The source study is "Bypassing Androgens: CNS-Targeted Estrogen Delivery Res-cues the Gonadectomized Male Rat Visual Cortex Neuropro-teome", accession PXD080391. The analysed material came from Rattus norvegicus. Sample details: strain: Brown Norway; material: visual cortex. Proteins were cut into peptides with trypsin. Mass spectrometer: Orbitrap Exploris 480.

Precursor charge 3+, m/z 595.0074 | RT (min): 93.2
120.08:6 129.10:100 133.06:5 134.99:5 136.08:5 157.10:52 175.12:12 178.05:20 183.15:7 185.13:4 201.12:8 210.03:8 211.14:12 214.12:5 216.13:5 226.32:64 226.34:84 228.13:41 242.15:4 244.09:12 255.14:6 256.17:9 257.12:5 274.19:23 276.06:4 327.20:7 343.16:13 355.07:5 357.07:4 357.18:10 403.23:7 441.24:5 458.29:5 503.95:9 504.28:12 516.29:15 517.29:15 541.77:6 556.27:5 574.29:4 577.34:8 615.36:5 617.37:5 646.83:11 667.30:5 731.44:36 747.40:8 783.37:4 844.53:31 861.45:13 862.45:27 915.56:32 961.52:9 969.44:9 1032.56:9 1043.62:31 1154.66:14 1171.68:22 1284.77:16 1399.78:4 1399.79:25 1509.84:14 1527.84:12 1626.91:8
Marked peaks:
- y1, 175.12
- y2, 274.19
- y3, 403.23
- y6, 731.44
- y7, 844.53
- y8, 915.56
- y8++, 458.29
- y9, 1043.62
- y10, 1171.68
- y11, 1284.77
- y12, 1399.79
- y13, 1527.84
- y14, 1626.91
- b2, 157.10
- b3, 256.17
- y10-NH3, 1154.66
- y10-H2O++, 577.34
- a2, 129.10
- int. AI, 185.13
- int. IS, 201.12
- int. SK, 216.13
- int. VQ, 228.13
- int. LQ, 242.15
- int. QD, 244.09
- int. QQ, 257.12
- int. VVQ, 327.20
- int. VQD, 343.16
- int. QDL, 357.18
- int. LQQA, 441.24
Best hit: GVVQDLQQAISKLEVR
Confidence: 99%
Other contenders: none
Mods: none
Molecular formula: C77H135N23O25
Calculated monoisotopic mass: 1781.9999 Da
Backbone bonds with an ion: 12 of 15
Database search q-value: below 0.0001
Observed mass: 1782.000 Da
Residues whose order the peaks leave open: G1-V2, S11-L13